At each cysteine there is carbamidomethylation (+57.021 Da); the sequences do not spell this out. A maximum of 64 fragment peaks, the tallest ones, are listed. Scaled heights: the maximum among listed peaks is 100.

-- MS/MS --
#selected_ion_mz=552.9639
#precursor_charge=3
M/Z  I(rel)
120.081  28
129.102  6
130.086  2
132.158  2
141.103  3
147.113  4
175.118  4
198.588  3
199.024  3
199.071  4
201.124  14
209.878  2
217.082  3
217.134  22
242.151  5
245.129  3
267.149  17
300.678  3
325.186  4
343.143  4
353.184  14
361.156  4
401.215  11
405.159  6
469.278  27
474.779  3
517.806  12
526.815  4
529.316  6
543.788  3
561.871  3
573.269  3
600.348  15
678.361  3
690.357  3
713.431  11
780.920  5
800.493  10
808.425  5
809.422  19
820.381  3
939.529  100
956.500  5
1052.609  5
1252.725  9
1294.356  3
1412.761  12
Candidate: PFCSILPEIAKPER, probability 99%
Formula: C75H121N19O21S | Explained intensity: 62% | Backbone bonds with an ion: 9 of 13 | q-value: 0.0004 | Observed mass: 1655.870 Da | Stretches of unproven order: P1-F2, S4-I5, P7-E8, P12-E13
Ions assigned: [(939.529, "y8"), (120.081, "immonium F"), (217.134, "a2"), (600.348, "y5"), (201.124, "internal-SI"), (1412.761, "y12"), (517.806, "y9-H2O++"), (401.215, "y3"), (713.431, "y6"), (1252.725, "y11"), (405.159, "b3"), (529.316, "y4"), (1052.609, "y9"), (343.143, "internal-CSI-H2O"), (526.815, "y9++"), (361.156, "internal-CSI"), (175.118, "y1"), (245.129, "b2"), (300.678, "y5++")]

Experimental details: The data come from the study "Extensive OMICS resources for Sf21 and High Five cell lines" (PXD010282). The study's record names Spodoptera frugiperda and Trichoplusia ni. Experimental condition: strain: High Five; material: cells; extract: tryptic peptides, high pH reversed-phase prefractionated; method: MaxQuant Andromeda peak list, HCD FTMS. Digestion protease: trypsin. Note that fragments of known charge are reported as if singly charged.